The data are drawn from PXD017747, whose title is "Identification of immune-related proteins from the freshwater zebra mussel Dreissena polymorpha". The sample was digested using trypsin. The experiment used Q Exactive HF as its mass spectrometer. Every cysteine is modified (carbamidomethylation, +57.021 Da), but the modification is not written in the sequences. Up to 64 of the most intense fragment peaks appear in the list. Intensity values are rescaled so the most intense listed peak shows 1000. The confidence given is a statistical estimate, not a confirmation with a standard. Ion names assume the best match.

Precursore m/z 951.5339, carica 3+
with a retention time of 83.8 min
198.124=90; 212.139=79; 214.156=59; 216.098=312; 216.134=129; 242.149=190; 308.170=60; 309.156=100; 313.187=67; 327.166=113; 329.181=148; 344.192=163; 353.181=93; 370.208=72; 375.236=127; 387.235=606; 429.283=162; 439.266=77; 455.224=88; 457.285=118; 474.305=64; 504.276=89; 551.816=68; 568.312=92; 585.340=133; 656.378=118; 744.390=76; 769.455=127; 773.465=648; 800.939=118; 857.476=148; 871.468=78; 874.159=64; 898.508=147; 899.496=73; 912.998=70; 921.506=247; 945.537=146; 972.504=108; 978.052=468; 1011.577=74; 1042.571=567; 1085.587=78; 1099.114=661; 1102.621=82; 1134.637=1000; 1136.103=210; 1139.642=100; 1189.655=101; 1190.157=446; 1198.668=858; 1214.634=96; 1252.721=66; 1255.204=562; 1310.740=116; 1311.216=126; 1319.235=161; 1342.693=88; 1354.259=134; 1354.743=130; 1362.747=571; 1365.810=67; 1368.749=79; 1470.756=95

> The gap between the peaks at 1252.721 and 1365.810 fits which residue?
Gap of 113.089 observed, consistent with residue mass 113.084 for leucine or isoleucine (L/I).

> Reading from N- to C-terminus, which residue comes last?
R = arginine.

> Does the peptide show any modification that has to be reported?
No.

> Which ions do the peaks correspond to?
b2-H2O = 198.124 | int. QL-CO = 214.156 | int. SQ = 216.098 | b2 = 216.134 | int. QL = 242.149 | int. LQA = 313.187 | b3-NH3 = 327.166 | int. SQL = 329.181 | b3 = 344.192 | int. QLQ = 370.208 | y3 = 375.236 | y6++ = 387.235 | b4-H2O = 439.266 | y4 = 504.276 | y9++ = 551.816 | b5-NH3 = 568.312 | b5 = 585.340 | b6 = 656.378 | y12++ = 744.390 | b7 = 769.455 | y6 = 773.465 | y13++ = 800.939 | y14++ = 857.476 | y7-NH3 = 871.468 | b8 = 898.508 | y15-NH3++ = 912.998 | y15++ = 921.506 | parent-H2O+++ = 945.537 | y8-NH3 = 972.504 | y16++ = 978.052 | b9 = 1011.577 | y17++ = 1042.571 | y9-NH3 = 1085.587 | y18++ = 1099.114 | y9 = 1102.621 | y19++ = 1134.637 | b10 = 1139.642 | y20-H2O++ = 1189.655 | y20-NH3++ = 1190.157 | y20++ = 1198.668 | y10-NH3 = 1214.634 | b11 = 1252.721 | y21++ = 1255.204 | y22++ = 1319.235 | y11-NH3 = 1342.693 | y23++ = 1362.747 | b12 = 1365.810 | y12-NH3 = 1470.756

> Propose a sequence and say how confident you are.
KSQLQALEIQLLQQELTDLREVTR (0.99)